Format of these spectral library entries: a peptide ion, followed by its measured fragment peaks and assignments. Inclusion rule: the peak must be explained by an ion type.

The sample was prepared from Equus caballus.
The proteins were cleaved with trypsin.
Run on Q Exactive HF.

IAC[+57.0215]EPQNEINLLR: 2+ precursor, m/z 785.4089
133.043 42% (immonium C(cam))
157.134 16% (a2)
175.119 21% (y1)
185.129 16% (b2)
226.119 8% (internal-PQ)
232.075 4% (internal-AC[+57.0215])
262.086 14% (internal-C[+57.0215]E-CO)
288.204 7% (y2)
290.081 25% (internal-C[+57.0215]E)
340.164 5% (internal-PQN)
345.159 15% (b3)
515.329 6% (y4)
628.413 20% (y5)
757.454 6% (y6)
871.497 15% (y7)
999.552 5% (y8)
1096.610 100% (y9)
1208.625 4% (y10-NH3)
1385.685 5% (y11)
Probability: 99%

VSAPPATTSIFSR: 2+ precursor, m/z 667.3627
159.113 8% (a2)
169.098 47% (b2-H2O)
175.119 17% (y1)
187.108 8% (b2)
195.113 13% (internal-PP)
240.135 17% (b3-H2O)
266.151 9% (internal-APP)
409.221 6% (y3)
490.265 8% (y9 2+)
522.304 6% (y4)
538.791 28% (y10 2+)
609.336 11% (y5)
710.386 14% (y6)
811.432 28% (y7)
882.470 26% (y8)
979.523 100% (y9)
1076.575 24% (y10)
Probability: 99%